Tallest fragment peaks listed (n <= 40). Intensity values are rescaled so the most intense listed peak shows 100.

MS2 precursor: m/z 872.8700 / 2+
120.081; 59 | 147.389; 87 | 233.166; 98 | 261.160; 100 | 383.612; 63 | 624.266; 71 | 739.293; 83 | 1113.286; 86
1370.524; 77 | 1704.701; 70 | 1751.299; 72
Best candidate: LFNSEDSNVDSC[Carbamidomethyl]ETK (0.90)
PTMs: carbamidomethylation on C12; Monoisotopic mass: 1743.7258 Da; Matched intensity: 56%; Cleavages seen: 4 of 14; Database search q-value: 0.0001
Identified fragments: immonium F at 120.081; a2 at 233.166; b2 at 261.160; y5 at 624.266; y6 at 739.293; y12 at 1370.524

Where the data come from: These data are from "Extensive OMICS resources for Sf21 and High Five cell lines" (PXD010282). The study covers Spodoptera frugiperda and Trichoplusia ni. The sample: strain: High Five; material: cells; extract: tryptic peptides, high pH reversed-phase prefractionated; method: MaxQuant Andromeda peak list, HCD FTMS. Digestion protease: trypsin. These are deconvoluted peaks, so an ion of higher charge, the precursor included, can appear at its 1+ m/z.